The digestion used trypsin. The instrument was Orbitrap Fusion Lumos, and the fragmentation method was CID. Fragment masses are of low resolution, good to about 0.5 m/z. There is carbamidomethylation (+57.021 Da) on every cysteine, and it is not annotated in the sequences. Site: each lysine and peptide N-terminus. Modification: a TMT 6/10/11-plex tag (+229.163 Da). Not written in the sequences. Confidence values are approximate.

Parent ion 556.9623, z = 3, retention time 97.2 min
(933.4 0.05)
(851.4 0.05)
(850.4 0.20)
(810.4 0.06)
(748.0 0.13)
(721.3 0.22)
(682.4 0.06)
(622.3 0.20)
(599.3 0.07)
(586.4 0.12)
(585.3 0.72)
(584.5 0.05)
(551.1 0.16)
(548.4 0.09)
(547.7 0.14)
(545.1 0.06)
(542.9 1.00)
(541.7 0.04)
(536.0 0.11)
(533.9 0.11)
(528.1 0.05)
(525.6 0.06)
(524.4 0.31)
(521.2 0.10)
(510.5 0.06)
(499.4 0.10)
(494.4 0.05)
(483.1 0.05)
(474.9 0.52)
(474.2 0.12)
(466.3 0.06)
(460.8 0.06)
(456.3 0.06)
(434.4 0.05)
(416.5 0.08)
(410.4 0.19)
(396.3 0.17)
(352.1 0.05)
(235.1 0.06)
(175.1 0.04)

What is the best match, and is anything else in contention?
  IIEPHEVTSSGDR - 0.99

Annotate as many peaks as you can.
[(175.1, "y1"), (410.4, "b5²⁺"), (456.3, "b2"), (474.9, "b6²⁺"), (494.4, "y9²⁺"), (521.2, "y5"), (524.4, "b7²⁺"), (533.9, "y10-H2O²⁺"), (542.9, "y10²⁺"), (551.1, "precursor-H2O³⁺"), (585.3, "b3"), (586.4, "b3 13C"), (622.3, "y6"), (682.4, "b4"), (721.3, "y7"), (748.0, "b12²⁺"), (850.4, "y8"), (851.4, "y8 13C")]

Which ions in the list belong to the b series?
b2, b3, b4, b5, b6, b7 and b12.

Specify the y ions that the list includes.
y1, y5, y6, y7, y8, y9 and y10.

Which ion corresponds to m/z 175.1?
The peak at m/z 175.1 is assigned to y1, which represents the last residue (R), charge 1+.